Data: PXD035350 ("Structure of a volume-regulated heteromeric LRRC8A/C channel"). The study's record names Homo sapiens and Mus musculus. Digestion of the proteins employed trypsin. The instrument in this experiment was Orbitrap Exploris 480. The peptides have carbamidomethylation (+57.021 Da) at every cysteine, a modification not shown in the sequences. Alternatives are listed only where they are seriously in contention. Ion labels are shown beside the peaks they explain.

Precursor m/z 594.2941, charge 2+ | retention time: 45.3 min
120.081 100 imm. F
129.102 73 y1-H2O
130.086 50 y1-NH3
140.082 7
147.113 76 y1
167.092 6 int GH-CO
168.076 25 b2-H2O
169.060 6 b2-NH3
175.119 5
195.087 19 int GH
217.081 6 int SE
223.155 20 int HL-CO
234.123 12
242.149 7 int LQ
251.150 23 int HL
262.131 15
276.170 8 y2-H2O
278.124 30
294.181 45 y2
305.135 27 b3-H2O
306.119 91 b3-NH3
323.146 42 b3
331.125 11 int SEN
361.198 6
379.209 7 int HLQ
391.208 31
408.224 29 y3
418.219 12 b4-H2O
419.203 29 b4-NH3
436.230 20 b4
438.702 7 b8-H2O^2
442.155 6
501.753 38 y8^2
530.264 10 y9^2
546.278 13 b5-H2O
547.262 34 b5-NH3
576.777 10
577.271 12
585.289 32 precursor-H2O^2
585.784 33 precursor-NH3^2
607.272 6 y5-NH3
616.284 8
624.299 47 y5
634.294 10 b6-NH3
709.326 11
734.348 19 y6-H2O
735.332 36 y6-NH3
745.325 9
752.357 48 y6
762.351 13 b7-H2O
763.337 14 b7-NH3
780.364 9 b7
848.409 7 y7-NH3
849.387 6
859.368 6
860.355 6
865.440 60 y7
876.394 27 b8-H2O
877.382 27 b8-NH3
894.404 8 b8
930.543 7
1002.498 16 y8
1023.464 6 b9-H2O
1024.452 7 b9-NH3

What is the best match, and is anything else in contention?
QGHLQSENFK [99%]